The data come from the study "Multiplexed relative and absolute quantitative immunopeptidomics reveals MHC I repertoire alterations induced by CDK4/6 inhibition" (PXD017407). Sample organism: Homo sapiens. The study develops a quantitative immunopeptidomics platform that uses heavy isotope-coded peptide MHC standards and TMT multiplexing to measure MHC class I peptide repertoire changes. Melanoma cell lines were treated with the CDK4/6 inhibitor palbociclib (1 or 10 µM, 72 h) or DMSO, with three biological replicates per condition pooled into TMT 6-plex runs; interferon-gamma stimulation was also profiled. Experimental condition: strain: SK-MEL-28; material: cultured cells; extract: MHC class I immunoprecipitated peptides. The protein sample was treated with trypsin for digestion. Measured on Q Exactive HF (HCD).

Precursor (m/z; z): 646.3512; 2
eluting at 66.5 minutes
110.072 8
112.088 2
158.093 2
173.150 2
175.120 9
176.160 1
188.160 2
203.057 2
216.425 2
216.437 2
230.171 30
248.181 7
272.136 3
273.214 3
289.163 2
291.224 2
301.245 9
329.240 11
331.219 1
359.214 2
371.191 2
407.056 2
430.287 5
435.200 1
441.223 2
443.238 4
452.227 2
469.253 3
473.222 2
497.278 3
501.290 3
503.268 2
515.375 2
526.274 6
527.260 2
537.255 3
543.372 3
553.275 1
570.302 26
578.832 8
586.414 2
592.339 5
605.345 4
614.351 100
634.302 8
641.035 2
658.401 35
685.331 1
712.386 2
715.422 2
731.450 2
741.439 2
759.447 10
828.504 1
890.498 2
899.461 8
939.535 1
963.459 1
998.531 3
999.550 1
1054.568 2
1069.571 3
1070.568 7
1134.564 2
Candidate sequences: {"(tmt)-VTLDTPM(ox)NR": "fairly high, 95%"}
Mods: a TMT 6/10/11-plex tag on the N-terminus and oxidation on M7
Formula: C51[13C]4H95N14[15N]O18S
Intensity explained: 71%
Bond coverage: 7 of 8
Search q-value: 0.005
Neutral mass: 1290.688 Da
Ion assignments: 112.09 (imm. R-NH3), 158.09 (y1-NH3), 175.12 (y1), 230.17 (whole tag), 272.14 (y2-NH3), 289.16 (y2), 301.25 (a1), 329.24 (b1), 430.29 (b2), 469.25 (y4-CH4SO), 515.38 (a3), 543.37 (b3), 570.30 (y5-CH4SO), 614.35 (p-CH4SO++), 634.30 (y5), 658.40 (b4), 685.33 (y6-CH4SO), 731.45 (a5), 741.44 (b5-H2O), 759.45 (b5), 899.46 (y8-CH4SO), 939.54 (b7-CH4SO), 963.46 (y8)